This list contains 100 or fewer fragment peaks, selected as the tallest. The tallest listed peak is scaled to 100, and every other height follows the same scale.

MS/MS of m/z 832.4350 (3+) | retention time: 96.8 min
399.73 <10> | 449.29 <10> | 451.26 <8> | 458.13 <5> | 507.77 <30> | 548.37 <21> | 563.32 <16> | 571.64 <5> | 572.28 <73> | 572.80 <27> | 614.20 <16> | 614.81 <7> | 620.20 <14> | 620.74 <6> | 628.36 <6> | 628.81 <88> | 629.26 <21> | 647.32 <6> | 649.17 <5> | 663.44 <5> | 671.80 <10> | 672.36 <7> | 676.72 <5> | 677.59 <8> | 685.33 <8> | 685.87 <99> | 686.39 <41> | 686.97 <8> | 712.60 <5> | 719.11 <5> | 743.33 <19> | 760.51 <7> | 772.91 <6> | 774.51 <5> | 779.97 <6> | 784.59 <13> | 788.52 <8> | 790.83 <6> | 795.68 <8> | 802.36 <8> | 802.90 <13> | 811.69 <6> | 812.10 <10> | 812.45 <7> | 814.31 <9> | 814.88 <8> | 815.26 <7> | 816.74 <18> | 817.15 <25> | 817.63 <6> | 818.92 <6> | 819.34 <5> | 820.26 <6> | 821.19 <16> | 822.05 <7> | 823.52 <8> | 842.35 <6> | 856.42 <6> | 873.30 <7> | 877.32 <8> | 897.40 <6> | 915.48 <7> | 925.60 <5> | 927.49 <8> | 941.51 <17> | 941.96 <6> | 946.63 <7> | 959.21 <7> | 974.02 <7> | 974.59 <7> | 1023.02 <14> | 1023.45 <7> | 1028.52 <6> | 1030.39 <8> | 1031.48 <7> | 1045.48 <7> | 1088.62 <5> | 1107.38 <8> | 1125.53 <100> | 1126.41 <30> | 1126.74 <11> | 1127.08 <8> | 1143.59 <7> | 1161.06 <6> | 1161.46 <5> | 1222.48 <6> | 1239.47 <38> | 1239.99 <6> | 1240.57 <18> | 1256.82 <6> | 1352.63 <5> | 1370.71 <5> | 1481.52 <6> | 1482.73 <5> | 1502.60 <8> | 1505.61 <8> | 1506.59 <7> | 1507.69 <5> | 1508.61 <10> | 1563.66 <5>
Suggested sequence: [TMTpro]-THTATVVELNPWVEYEFR - 99%
Mods: a TMTpro tag on the N-terminus; Chemical formula: C109[13C]7H172N26[15N]2O33; Monoisotopic mass: 2494.2817 Da; Matched intensity: 48%; Observed mass: 2494.283 Da
Fragment assignments: 451.26 y3 | 507.77 b7^2 | 563.32 y8^2 or b8-H2O^2 | 572.28 b8^2 | 614.20 y4 | 620.20 y9^2 or b9-H2O^2 | 628.81 b9^2 | 685.87 b10^2 | 743.33 y5 | 788.52 a5 | 842.35 y6 | 915.48 b6 | 941.51 b14^2 | 1023.02 b15^2 | 1028.52 y7 | 1045.48 y17^2 | 1125.53 y8 | 1126.41 y8 M+1 | 1143.59 b8 | 1161.06 b17^2 | 1239.47 y9 | 1256.82 b9 | 1352.63 y10 | 1370.71 b10

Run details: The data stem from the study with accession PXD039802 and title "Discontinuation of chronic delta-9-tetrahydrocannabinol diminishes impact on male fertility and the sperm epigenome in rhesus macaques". Taxon: Macaca mulatta. The sample: run type: fraction series; material: seminal fluid; mixed conditions: pre-THC, moderate THC, heavy THC and post-discontinuation samples plus pooled reference. For digestion, trypsin was used. Which instrument? Orbitrap Fusion. Low-resolution MS/MS; allow 0.5 m/z on fragment masses.